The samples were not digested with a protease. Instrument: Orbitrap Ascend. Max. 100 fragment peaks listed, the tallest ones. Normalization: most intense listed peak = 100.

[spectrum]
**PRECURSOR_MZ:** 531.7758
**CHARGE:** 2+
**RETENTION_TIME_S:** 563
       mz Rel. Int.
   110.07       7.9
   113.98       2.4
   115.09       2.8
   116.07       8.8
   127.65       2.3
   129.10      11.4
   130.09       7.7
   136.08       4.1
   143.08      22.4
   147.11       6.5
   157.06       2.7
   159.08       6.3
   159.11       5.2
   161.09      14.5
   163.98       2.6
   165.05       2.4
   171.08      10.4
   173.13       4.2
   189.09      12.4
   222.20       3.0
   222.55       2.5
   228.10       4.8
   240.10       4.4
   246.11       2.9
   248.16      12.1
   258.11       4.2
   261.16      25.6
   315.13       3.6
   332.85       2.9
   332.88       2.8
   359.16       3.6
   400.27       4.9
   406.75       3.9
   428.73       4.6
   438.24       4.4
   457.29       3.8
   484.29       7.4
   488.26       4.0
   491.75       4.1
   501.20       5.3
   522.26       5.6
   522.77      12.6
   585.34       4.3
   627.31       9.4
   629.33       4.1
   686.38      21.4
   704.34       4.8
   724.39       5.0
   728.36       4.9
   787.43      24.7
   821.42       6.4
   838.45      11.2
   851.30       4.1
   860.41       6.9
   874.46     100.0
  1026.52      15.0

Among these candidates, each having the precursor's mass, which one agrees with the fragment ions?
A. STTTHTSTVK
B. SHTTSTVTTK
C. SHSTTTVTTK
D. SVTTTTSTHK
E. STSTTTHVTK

Chosen: E (STSTTTHVTK). b and y ions matched: 4 for A, 4 for B, 4 for C, 2 for D and 9 for E.

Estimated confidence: 0.99
Interpreted peaks:
ion	m/z
H immonium	110.07
y(1)-H2O	129.10
y(1)-NH3	130.09
y(1)	147.11
a(2)	161.09
b(2)-H2O	171.08
b(2)	189.09
y(2)	248.16
b(3)-H2O	258.11
b(4)-H2O	359.16
y(8)-H2O^2	428.73
y(4)	484.29
y(9)^2	488.26
precursor-H2O^2	522.77
y(5)	585.34
y(6)	686.38
y(7)	787.43
y(8)	874.46